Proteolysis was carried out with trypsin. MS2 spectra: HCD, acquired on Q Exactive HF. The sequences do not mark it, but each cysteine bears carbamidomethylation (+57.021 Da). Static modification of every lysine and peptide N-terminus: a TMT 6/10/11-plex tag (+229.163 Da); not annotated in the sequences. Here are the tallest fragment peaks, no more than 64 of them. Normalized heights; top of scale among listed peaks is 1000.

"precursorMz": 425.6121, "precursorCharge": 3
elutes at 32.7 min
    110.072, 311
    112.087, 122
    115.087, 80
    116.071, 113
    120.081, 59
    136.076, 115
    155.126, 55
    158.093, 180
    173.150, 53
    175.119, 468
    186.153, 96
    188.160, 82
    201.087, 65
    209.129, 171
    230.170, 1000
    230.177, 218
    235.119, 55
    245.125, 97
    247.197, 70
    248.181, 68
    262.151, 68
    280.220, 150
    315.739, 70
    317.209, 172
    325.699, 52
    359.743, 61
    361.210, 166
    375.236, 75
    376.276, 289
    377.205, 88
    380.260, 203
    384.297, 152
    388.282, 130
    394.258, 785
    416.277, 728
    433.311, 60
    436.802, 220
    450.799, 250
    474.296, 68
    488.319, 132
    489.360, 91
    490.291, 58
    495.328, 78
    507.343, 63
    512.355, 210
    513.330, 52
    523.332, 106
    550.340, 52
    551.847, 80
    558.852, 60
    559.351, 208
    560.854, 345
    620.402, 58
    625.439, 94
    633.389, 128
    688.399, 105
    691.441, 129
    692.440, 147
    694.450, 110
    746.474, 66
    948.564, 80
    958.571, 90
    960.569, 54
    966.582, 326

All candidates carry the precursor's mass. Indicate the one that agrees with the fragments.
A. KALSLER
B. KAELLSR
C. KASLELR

KAELLSR (B).

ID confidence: 0.99
Fragment matches:
ion	m/z
tag ion	230.170
b3++	394.258
y1	175.119
b4++	450.799
y1-NH3	158.093
y4	488.319
immonium R-NH3	112.087
y6	688.399
y2-NH3	245.125
y3	375.236
y2	262.151
b5++	507.343